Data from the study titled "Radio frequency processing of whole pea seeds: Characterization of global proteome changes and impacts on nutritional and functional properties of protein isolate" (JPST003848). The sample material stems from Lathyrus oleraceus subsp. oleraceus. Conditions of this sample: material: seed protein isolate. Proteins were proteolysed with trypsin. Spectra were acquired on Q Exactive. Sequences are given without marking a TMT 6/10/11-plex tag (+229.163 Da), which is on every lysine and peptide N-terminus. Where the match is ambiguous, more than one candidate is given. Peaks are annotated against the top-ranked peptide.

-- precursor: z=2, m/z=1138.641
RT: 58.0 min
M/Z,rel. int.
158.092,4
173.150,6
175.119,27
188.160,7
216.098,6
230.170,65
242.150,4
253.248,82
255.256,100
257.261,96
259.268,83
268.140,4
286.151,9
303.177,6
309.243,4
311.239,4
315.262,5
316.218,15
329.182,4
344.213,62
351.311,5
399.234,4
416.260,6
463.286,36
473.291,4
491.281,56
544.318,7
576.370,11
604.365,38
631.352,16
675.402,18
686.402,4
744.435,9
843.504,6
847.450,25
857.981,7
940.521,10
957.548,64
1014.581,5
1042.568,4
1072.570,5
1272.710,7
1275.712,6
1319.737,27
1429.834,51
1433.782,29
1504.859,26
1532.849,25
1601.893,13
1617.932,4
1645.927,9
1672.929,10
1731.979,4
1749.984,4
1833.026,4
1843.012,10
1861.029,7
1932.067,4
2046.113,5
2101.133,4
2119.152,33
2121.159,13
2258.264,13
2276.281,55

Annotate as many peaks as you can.
175.12 (y1 +R) | 303.18 (y2 +Q) | 416.26 (y3 +I) | 544.32 (y4 +Q) | 631.35 (y5 +S) | 744.44 (y6 +I) | 843.50 (y7 +V) | 957.55 (y8 +N) | 1072.57 (y9 +D) | 1429.83 (y10 +K) | 1601.89 (y12 +GD) | 1672.93 (y13 +A) | 344.21 (b1 +N) | 491.28 (b2 +F) | 604.37 (b3 +L) | 675.40 (b4 +A) | 847.45 (b6 +GD) | 1319.74 (b8 +KD) | 1433.78 (b9 +N) | 1532.85 (b10 +V) | 1645.93 (b11 +I) | 1861.03 (b13 +SQ) | 158.09 (y1-17) | 286.15 (y2-17) | 399.23 (y3-17) | 940.52 (y8-17) | 857.98 (b12-18^2+) | 1843.01 (b13-18) | 316.22 (a1) | 463.29 (a2) | 576.37 (a3) | 1504.86 (a10) | 1617.93 (a11) | 1833.03 (a13) | 2276.28 (prec) | 216.10 (SQ internal) | 242.15 (QI internal) | 329.18 (ISQ internal) | 473.29 (DK internal) | 686.40 (KDNV internal) | 230.17 (intact tag)

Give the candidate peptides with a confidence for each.
1. NFLAGDKDNVISQIQR	almost certain, 99%

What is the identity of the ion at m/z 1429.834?
The peak at m/z 1429.834 is assigned to y10, which represents the last 10 residues (KDNVISQIQR), charge 1+.

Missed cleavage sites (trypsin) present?
Uncut after K7; total 1.